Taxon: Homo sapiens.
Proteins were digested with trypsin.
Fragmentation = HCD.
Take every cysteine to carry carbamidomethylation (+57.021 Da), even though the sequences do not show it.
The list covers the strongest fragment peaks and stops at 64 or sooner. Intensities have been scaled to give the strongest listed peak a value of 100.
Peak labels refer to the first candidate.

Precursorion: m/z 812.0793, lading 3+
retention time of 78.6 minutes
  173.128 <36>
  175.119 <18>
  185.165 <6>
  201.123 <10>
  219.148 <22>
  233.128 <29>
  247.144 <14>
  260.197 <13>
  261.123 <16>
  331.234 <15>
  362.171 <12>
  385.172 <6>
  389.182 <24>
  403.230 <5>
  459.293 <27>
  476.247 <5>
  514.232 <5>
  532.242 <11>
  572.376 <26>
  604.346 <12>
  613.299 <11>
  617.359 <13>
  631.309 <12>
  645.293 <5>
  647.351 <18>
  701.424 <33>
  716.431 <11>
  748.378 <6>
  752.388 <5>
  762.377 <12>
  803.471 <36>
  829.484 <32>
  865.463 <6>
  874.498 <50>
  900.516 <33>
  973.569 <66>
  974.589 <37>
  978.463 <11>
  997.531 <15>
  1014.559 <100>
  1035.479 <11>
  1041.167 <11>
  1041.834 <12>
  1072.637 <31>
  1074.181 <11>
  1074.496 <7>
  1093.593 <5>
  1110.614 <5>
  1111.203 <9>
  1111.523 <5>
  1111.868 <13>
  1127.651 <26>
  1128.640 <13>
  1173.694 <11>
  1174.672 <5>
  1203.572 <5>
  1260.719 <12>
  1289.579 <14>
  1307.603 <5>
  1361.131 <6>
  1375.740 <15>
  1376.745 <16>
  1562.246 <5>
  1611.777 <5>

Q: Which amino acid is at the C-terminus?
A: Lysine, K.

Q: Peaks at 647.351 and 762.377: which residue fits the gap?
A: The spacing comes out at 115.026. That corresponds to aspartate (D), residue mass 115.027.

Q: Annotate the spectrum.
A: y2 260.197, y3 331.234, y5 459.293, y6 572.376, b13-H2O++ 645.293, b6 647.351, y7 701.424, b7 762.377, y8 829.484, y9 900.516, b9 978.463, y10-NH3 997.531, y10 1014.559, b10 1035.479, y11-NH3 1110.614, y11 1127.651, b13-H2O 1289.579, b13 1307.603

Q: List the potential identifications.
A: (carb)-KAFSAVDTDGNGTINAQELGAALK
Posterior probability: 99%

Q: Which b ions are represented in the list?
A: b6, b7, b9, b10 and b13.

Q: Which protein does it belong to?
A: Calmodulin-like protein 5 (CALML5, Q9NZT1), residues 15 to 38.

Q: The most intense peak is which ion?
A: m/z 1014.559 is assigned as y10, that is, the last 10 residues (NAQELGAALK), charge 1+.